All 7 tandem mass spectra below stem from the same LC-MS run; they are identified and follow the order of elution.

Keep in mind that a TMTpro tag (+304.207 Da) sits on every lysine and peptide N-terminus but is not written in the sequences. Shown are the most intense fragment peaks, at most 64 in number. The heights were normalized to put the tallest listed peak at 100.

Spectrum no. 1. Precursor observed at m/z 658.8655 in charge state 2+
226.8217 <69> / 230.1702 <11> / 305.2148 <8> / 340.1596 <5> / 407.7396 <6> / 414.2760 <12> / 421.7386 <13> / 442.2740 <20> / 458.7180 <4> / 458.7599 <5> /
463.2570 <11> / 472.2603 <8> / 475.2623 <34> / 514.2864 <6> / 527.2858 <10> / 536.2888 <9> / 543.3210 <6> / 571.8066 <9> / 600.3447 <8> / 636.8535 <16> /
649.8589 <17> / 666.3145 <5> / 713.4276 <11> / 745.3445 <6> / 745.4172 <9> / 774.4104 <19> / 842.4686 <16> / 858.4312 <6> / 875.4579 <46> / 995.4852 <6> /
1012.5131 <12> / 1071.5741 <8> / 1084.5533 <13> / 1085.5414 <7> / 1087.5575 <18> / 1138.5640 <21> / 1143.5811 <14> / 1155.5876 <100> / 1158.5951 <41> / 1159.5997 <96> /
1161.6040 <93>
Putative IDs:
1) HTGLETQAR - 99%
Bonds covered: 8 of 8
Assigned peaks:
305.2148: whole tag
414.2760: a(1)
421.7386: b(5)²⁺
442.2740: b(1)
463.2570: b(6)-H2O²⁺
472.2603: b(6)²⁺
475.2623: y(4)
527.2858: b(7)-H2O²⁺
536.2888: b(7)²⁺
543.3210: b(2)
571.8066: b(8)²⁺
600.3447: b(3)
649.8589: p-H2O²⁺
713.4276: b(4)
774.4104: y(7)
842.4686: b(5)
858.4312: y(8)-NH3
875.4579: y(8)
1071.5741: b(7)

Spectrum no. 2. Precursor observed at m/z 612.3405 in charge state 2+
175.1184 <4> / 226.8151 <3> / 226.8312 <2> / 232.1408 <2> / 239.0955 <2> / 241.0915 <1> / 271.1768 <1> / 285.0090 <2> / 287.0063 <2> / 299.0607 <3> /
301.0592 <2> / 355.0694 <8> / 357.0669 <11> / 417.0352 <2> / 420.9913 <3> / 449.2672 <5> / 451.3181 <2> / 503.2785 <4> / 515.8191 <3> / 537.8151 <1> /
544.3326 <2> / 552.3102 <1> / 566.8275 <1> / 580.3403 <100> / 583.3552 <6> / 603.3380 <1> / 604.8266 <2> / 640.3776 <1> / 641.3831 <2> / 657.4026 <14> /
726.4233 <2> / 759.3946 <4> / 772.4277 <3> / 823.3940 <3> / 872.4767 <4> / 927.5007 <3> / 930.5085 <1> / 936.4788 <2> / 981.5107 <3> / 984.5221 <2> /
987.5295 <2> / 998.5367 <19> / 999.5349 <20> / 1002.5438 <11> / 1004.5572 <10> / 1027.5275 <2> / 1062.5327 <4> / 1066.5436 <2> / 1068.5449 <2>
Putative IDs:
1) M(ox)DQAGIIR - 90%
Bonds covered: 5 of 7
Assigned peaks:
175.1184: y(1)
271.1768: y(2)-NH3
503.2785: b(2)-CH4SO
580.3403: p-CH4SO²⁺
603.3380: p-H2O²⁺
640.3776: y(6)-NH3
657.4026: y(6)
759.3946: b(5)-CH4SO
772.4277: y(7)
823.3940: b(5)
872.4767: b(6)-CH4SO
936.4788: b(6)

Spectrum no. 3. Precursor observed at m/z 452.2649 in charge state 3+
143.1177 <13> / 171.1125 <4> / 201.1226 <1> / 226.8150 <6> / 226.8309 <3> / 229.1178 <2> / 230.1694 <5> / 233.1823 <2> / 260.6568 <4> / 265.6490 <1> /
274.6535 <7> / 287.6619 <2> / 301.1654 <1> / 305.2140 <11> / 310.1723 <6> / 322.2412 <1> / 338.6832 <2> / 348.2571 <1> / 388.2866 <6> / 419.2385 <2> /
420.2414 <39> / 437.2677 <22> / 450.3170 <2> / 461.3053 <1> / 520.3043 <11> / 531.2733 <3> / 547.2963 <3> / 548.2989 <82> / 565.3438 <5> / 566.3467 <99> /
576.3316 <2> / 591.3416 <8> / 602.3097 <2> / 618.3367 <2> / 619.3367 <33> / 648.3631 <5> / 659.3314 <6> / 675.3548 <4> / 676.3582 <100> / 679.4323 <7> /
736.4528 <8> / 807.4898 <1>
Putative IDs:
1) DQAGIDK - 99%
Bonds covered: 5 of 6
Assigned peaks:
143.1177: int GI-CO
171.1125: int GI
201.1226: int ID-CO
229.1178: int ID
305.2140: whole tag
420.2414: b(1)
520.3043: a(2)
531.2733: b(2)-NH3
548.2989: b(2)
566.3467: y(2)
591.3416: a(3)
602.3097: b(3)-NH3
619.3367: b(3)
648.3631: a(4)
659.3314: b(4)-NH3
676.3582: b(4)
679.4323: y(3)
736.4528: y(4)
807.4898: y(5)

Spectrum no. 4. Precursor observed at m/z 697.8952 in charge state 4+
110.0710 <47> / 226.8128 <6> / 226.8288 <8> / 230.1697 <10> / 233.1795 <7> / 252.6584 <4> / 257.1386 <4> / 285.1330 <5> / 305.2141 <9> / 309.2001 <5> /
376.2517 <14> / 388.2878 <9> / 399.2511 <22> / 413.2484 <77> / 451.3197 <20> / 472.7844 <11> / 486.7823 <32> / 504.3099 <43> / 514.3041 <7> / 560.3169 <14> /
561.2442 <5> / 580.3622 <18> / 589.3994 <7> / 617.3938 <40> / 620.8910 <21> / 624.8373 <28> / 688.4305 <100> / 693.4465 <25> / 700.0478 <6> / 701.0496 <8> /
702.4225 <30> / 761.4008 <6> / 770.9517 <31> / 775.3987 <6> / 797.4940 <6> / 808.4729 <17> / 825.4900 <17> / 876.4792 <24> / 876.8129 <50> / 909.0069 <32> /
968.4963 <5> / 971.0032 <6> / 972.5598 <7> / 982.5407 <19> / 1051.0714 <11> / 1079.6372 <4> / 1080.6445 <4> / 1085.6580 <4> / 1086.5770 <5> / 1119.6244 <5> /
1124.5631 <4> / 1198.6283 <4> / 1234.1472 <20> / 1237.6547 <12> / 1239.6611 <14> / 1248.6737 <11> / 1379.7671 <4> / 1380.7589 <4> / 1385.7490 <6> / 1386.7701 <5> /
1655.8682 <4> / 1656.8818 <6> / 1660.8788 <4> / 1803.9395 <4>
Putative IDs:
1) AQIAHFFEHYKDLEK - 99%
Bonds covered: 14 of 14
Assigned peaks:
110.0710: immonium H
257.1386: int HF-CO
285.1330: int HF
305.2141: whole tag
376.2517: b(1)
413.2484: b(5)²⁺
451.3197: y(1)
486.7823: b(6)²⁺
504.3099: b(2)
514.3041: y(7)³⁺
560.3169: b(7)²⁺
561.2442: int HFFE
580.3622: y(2)
589.3994: a(3)
617.3938: b(3)
620.8910: y(5)²⁺
624.8373: b(8)²⁺
688.4305: b(4)
693.4465: y(3)
701.0496: y(11)³⁺
702.4225: y(6)²⁺
770.9517: y(7)²⁺
797.4940: a(5)
808.4729: y(4)
825.4900: b(5)
909.0069: y(9)²⁺
972.5598: b(6)
982.5407: y(10)²⁺
1051.0714: y(11)²⁺
1119.6244: b(7)
1248.6737: b(8)

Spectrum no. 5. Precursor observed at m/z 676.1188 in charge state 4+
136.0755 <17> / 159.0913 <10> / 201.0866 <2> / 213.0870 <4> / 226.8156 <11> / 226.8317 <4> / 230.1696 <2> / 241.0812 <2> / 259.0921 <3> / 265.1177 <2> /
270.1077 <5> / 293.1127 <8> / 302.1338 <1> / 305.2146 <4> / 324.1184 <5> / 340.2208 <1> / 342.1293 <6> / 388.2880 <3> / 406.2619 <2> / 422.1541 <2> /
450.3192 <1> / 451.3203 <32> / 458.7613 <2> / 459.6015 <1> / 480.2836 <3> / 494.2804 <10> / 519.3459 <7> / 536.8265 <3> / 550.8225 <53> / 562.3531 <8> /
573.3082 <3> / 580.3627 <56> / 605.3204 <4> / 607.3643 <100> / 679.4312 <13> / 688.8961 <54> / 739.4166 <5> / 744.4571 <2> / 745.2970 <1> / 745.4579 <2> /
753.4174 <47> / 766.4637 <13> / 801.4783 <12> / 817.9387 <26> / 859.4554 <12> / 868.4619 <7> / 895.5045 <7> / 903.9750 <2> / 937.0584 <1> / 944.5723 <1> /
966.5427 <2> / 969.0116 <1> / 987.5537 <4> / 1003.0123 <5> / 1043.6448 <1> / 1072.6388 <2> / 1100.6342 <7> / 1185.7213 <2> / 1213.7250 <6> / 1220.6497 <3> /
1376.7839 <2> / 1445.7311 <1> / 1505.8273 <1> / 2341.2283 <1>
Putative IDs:
1) RPASEAALLYEETAESVEK - 99%
Bonds covered: 13 of 18
Assigned peaks:
136.0755: immonium Y
201.0866: int EA
241.0812: int EE-H2O
259.0921: int EE
265.1177: int YE-CO
293.1127: int YE
302.1338: int ETA
305.2146: whole tag
340.2208: y(3)²⁺
422.1541: int YEE
451.3203: y(1)
458.7613: b(6)²⁺
494.2804: b(7)²⁺
550.8225: b(8)²⁺
562.3531: y(2)-H2O
580.3627: y(2)
607.3643: b(9)²⁺
679.4312: y(3)
688.8961: b(10)²⁺
753.4174: b(11)²⁺
766.4637: y(4)
817.9387: b(12)²⁺
859.4554: b(13)-H2O²⁺
868.4619: b(13)²⁺
895.5045: y(5)
903.9750: b(14)²⁺
966.5427: y(6)
987.5537: b(7)
1003.0123: b(16)-H2O²⁺
1072.6388: a(8)
1100.6342: b(8)
1185.7213: a(9)
1213.7250: b(9)
1376.7839: b(10)
1505.8273: b(11)

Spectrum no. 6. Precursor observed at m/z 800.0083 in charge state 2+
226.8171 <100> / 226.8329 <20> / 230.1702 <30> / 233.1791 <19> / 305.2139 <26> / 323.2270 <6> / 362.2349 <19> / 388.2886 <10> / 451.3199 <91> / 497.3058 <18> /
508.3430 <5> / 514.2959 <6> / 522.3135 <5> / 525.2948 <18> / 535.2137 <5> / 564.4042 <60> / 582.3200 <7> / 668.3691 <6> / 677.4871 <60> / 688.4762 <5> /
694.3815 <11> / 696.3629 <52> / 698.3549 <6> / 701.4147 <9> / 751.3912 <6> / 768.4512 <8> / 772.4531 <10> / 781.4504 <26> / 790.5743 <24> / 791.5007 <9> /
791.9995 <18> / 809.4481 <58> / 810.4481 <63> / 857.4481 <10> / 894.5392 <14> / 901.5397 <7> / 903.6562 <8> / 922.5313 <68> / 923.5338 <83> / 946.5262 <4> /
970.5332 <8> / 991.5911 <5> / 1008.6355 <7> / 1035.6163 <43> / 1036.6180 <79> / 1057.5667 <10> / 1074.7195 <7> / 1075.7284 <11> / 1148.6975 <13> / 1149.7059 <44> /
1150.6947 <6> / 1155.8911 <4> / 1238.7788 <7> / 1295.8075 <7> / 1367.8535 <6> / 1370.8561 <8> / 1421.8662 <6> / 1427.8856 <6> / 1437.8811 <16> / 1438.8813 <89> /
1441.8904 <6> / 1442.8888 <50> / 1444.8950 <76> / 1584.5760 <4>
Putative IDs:
1) GYGNLIIIK - 99%
Bonds covered: 8 of 8
Assigned peaks:
305.2139: whole tag
362.2349: b(1)
451.3199: y(1)
497.3058: a(2)
525.2948: b(2)
564.4042: y(2)
582.3200: b(3)
668.3691: a(4)
677.4871: y(3)
696.3629: b(4)
781.4504: a(5)
790.5743: y(4)
791.5007: p-NH3²⁺
809.4481: b(5)
894.5392: a(6)
903.6562: y(5)
922.5313: b(6)
1035.6163: b(7)
1074.7195: y(7)
1148.6975: b(8)

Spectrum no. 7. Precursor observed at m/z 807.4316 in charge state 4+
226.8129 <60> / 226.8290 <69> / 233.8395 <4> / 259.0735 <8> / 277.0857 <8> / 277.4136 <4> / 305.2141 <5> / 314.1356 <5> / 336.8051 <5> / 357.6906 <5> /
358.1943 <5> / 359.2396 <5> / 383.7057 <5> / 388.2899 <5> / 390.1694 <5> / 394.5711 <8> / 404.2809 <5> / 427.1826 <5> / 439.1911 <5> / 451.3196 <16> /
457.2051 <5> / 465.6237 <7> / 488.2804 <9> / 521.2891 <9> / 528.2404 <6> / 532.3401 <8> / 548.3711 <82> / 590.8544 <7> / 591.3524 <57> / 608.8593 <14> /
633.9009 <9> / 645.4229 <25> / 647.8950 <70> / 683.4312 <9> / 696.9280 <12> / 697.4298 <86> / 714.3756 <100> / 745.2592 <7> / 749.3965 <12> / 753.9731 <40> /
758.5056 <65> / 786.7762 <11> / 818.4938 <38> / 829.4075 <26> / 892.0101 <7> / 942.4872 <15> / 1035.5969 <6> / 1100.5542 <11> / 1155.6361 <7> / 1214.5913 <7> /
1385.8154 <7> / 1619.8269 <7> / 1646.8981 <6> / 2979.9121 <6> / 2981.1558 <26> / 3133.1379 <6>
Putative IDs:
1) TDLDKLVIEM(ox)ETNGTIDPEEAIR - 99%
Bonds covered: 15 of 22
Assigned peaks:
259.0735: int EM(ox)-H2O
277.0857: int EM(ox)
305.2141: whole tag
357.6906: y(6)²⁺
359.2396: y(3)
390.1694: int IEM(ox)
427.1826: int PEEA
488.2804: y(4)
521.2891: b(2)
591.3524: b(5)²⁺
647.8950: b(6)²⁺
697.4298: b(7)²⁺
714.3756: y(6)
749.3965: b(4)
753.9731: b(8)²⁺
818.4938: b(9)²⁺
829.4075: y(7)
892.0101: b(10)²⁺
942.4872: y(8)
1100.5542: y(10)
1214.5913: y(11)

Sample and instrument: Digest: trypsin. The mass spectrometer was Orbitrap Fusion Lumos.